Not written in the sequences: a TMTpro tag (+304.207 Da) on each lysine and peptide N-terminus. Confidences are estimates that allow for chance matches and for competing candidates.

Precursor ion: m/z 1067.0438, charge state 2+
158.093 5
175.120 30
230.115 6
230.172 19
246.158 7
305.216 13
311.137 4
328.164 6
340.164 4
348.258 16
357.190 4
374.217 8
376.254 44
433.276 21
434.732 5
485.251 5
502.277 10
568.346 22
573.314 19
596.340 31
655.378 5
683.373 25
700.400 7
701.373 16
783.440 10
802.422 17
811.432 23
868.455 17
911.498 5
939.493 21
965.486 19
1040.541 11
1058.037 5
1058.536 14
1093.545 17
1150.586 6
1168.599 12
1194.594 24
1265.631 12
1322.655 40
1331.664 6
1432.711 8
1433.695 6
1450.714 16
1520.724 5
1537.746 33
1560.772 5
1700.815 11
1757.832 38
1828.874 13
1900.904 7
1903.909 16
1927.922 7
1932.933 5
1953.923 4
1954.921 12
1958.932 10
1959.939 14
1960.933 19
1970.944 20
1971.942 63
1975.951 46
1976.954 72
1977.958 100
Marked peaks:
  175.120 y1
  246.158 y2
  374.217 y3
  502.277 y4
  573.314 y5
  701.373 y6
  802.422 y7
  965.486 y8
  1093.545 y9
  1194.594 y10
  1265.631 y11
  1322.655 y12
  1450.714 y13
  1537.746 y14
  1700.815 y15
  1757.832 y16
  376.254 b1
  433.276 b2
  596.340 b3
  683.373 b4
  811.432 b5
  868.455 b6
  939.493 b7
  1040.541 b8
  1168.599 b9
  1331.664 b10
  1432.711 b11
  1560.772 b12
  158.093 y1-NH3
  357.190 y3-NH3
  485.251 y4-NH3
  1433.695 y13-NH3
  1520.724 y14-NH3
  1150.586 b9-H2O
  348.258 a1
  568.346 a3
  655.378 a4
  783.440 a5
  911.498 a7
  1058.037 precursor-H2O^2
  1058.536 precursor-NH3^2
  230.115 int(TQ)
  328.164 int(QAQ)
  305.216 cleaved tag
Putative IDs:
1) AGYSQGATQYTQAQQAR (0.99)
Modifications: only the fixed ones
Molecular formula: C84[13C]7H142N26[15N]2O31
Mass error: +7.5 ppm
Matched intensity: 60%
Bond coverage: 16 of 16
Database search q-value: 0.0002
Taxon: Mus musculus
Precursor neutral mass: 2132.073 Da
Residues whose order the peaks leave open: none

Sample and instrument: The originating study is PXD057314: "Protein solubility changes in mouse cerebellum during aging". The biological material was derived from Mus musculus. Recorded for this sample: run type: fraction series; material: cerebellum; fraction: 54. The protease used was trypsin. Spectra were acquired by HCD fragmentation; the instrument was Orbitrap Exploris 480.